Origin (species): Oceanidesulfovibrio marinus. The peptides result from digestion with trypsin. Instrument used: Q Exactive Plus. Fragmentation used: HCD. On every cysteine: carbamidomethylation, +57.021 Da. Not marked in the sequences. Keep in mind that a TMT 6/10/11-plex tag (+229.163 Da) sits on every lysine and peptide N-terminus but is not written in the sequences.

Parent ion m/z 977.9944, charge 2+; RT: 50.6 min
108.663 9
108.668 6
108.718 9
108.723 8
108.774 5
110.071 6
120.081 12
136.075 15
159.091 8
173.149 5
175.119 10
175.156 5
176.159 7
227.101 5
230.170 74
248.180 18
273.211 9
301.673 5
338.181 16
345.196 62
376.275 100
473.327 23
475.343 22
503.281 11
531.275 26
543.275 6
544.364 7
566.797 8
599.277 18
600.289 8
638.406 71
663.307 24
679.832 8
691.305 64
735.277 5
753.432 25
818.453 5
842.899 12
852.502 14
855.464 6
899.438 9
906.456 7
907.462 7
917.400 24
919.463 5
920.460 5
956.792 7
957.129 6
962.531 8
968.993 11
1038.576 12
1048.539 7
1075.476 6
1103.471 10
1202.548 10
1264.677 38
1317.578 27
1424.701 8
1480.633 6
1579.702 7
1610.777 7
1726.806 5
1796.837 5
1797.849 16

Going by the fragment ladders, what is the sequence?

The neutral mass of the precursor (m/z 977.9944, 2+) is 1953.974 Da.

For the y series, read from the C-terminus and start from water plus a proton (19.018):
y1 376.275: +357.257 = K(+229.16)
y2 475.343: +99.068 = V
y3 638.406: +163.063 = Y
y4 753.432: +115.026 = D
y5 852.502: +99.070 = V
y6 1038.576: +186.074 = W
y8 1264.677: +226.101 = tentatively E + P, order unknown
y9 1424.701: +160.024 = C(+57.02)
y10 1610.777: +186.076 = W
Difference between MH+ and the last y ion: 344.20 = D with the terminal +229.16

b-ion series, N-terminus onward, starting at 1.007 (a proton):
b1 345.196: +344.189 = D with the terminal +229.16
b2 531.275: +186.079 = W
b3 691.305: +160.030 = C(+57.02)
b5 917.400: +226.095 = tentatively E + P, order unknown
b6 1103.471: +186.071 = W
b7 1202.548: +99.077 = V
b8 1317.578: +115.030 = D
b9 1480.633: +163.055 = Y
b10 1579.702: +99.069 = V
Remaining mass between the last b ion and MH+ - H2O: 357.27 = K(+229.16)

Result: DWC[226.095 Da]WVDYVK, incomplete where a mass is shown.

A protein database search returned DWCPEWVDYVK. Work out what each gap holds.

Gap 226.095 -> PE (226.095)
Total: 1953.970 Da calculated, 1953.974 Da from the precursor.

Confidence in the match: firm, 99%
Peak labels:
mz,ion
136.075,Imm-Y
159.091,Imm-W
227.101,int. PE
230.170,tag ion
345.196,b1
376.275,y1
475.343,y2
503.281,a2
531.275,b2
638.406,y3
663.307,a3
691.305,b3
753.432,y4
852.502,y5
917.400,b5
968.993,precursor-H2O++
1038.576,y6
1075.476,a6
1103.471,b6
1202.548,b7
1264.677,y8
1317.578,b8
1424.701,y9
1480.633,b9
1579.702,b10
1610.777,y10